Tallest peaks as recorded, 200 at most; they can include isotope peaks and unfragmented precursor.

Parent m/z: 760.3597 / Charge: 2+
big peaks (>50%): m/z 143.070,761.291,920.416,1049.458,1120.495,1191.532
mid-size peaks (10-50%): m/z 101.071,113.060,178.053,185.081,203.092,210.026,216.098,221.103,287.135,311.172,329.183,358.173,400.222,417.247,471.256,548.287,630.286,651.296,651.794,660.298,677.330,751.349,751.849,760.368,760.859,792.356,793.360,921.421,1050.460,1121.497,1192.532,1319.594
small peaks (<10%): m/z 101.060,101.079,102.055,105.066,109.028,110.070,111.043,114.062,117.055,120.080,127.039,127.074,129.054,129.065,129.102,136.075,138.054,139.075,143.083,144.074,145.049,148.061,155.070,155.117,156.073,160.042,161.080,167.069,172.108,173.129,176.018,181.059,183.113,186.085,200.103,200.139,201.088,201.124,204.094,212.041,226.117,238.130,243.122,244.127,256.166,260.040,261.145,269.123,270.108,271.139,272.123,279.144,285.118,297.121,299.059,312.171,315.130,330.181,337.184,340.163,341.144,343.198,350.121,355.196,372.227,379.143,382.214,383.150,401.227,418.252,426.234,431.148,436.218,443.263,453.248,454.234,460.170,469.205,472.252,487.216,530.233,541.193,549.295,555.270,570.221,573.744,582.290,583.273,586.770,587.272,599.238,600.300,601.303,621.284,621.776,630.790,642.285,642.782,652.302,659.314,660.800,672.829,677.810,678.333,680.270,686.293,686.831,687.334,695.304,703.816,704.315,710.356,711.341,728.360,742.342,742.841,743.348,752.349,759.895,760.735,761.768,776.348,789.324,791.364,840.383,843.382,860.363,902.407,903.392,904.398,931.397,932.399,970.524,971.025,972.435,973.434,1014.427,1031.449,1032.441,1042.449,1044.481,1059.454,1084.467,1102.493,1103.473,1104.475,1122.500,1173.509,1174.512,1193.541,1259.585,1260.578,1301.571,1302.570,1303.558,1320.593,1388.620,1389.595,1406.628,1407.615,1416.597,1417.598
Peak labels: {"101.071": "Imm-Q", "102.055": "Imm-E", "143.083": "internal AA", "148.061": "y1", "172.108": "internal QA-CO", "173.129": "a2", "183.113": "b2-H2O", "200.103": "internal QA", "201.088": "internal AE", "201.124": "b2", "216.098": "internal SQ", "261.145": "y2", "269.123": "internal SQA-H2O", "271.139": "internal QAA", "272.123": "internal AAE", "287.135": "internal SQA", "311.172": "b3-H2O", "329.183": "b3", "358.173": "internal SQAA", "372.227": "a4", "400.222": "b4", "401.227": "b4 M+1", "417.247": "y3", "418.252": "y3 M+1", "443.263": "a5", "453.248": "b5-H2O", "454.234": "b5-NH3", "471.256": "b5", "548.287": "y4", "549.295": "y4 M+1", "582.290": "b6-H2O", "583.273": "b6-NH3", "600.300": "b6", "601.303": "b6 M+1", "621.284": "b11-H2O^2", "621.776": "b11-NH3^2", "630.286": "b11^2", "630.790": "b11^2 M+1", "651.296": "y11-H2O^2", "651.794": "y11-H2O^2 M+1", "659.314": "y5-H2O", "660.298": "y11^2", "660.800": "y11^2 M+1", "677.330": "y5", "678.333": "y5 M+1", "686.831": "b12^2", "687.334": "b12^2 M+1", "695.304": "y12-NH3^2", "703.816": "y12^2", "704.315": "y12^2 M+1", "728.360": "b7", "751.349": "precursor-H2O^2", "751.849": "precursor-NH3^2", "752.349": "precursor-NH3^2 M+1", "792.356": "y6", "793.360": "y6 M+1", "843.382": "b8", "902.407": "y7-H2O", "903.392": "y7-NH3", "904.398": "y7-NH3 M+1", "920.416": "y7", "921.421": "y7 M+1", "972.435": "b9", "973.434": "b9 M+1", "1031.449": "y8-H2O", "1049.458": "y8", "1050.460": "y8 M+1", "1102.493": "y9-H2O", "1103.473": "b10", "1104.475": "b10 M+1", "1120.495": "y9", "1121.497": "y9 M+1", "1122.500": "y9 M+2", "1191.532": "y10", "1192.532": "y10 M+1", "1193.541": "y10 M+2", "1301.571": "y11-H2O", "1302.570": "y11-NH3", "1319.594": "y11", "1320.593": "y11 M+1", "1388.620": "y12-H2O", "1389.595": "y12-NH3", "1406.628": "y12"}
Possible peptides:
* LSQAAEQDEMRLE (very strong, 99%)
Molecular formula: C61H102N18O25S | Error: +4.2 ppm | Share of listed intensity explained: 61% | Backbone bonds with an ion: 12 of 12 | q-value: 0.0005 | From protein: Somatostatin (SST, P61278) | Protein positions: 73-85 | Measured neutral mass: 1518.705 Da | Order not fixed by the main ion series: none

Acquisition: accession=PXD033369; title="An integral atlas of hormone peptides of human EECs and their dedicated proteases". Species sampled: Homo sapiens. Sample details: genotype: wild type. The peptides were measured without protease digestion. Instrument of acquisition: Orbitrap Exploris 480.